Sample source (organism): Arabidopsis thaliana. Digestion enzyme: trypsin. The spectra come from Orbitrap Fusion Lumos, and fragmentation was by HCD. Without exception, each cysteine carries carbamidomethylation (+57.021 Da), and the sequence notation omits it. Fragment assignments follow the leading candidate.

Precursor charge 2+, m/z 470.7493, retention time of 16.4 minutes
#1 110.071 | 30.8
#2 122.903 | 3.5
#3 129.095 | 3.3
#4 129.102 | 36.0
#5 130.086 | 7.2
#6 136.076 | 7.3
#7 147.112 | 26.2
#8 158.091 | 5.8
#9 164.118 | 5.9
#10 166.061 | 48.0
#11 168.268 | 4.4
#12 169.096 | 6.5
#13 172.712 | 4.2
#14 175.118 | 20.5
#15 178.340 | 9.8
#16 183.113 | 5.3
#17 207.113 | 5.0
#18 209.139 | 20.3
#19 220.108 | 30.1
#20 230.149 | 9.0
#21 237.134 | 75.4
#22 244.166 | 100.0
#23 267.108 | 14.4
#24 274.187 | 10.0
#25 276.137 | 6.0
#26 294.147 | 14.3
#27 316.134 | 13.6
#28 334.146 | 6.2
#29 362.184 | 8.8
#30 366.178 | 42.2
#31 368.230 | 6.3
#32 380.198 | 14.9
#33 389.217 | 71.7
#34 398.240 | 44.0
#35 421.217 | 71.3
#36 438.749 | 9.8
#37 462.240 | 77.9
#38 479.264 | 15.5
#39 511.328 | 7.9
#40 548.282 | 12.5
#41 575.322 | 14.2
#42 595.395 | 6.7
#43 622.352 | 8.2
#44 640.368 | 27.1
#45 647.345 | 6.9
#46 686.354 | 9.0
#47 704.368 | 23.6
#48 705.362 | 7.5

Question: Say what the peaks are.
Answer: y(1) (147.112) | y(2) (294.147) | y(4) (462.240) | y(5) (575.322) | y(6) (704.368) | y(7)^2 (421.217) | b(2) (237.134) | b(3) (366.178) | b(4) (479.264) | b(6) (647.345) | y(1)-H2O (129.102) | y(1)-NH3 (130.086) | y(2)-CH4SO (230.149) | y(2)-H2O (276.137) | y(4)-CH4SO (398.240) | y(5)-CH4SO (511.328) | y(6)-CH4SO (640.368) | y(6)-H2O (686.354) | y(7)-CH4SO^2 (389.217) | a(2) (209.139) | precursor-CH4SO^2 (438.749) | PA internal (169.096) | HE internal (267.108) | PAM[Oxidation] internal (316.134) | immonium H (110.071)

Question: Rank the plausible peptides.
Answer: VHEIPAM[Oxidation]K, 0.99

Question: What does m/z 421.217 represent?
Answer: The ion at m/z 421.217 is y(7)^2, corresponding to the last 7 residues (HEIPAMK), charge 2+.

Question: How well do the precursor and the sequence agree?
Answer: With a calculated m/z of 470.7497, the error comes to -0.8 ppm.

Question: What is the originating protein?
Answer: Large ribosomal subunit protein eL18y (RPL18B, P42791), residues 91 to 98; it is shared, with other genes numbering 4.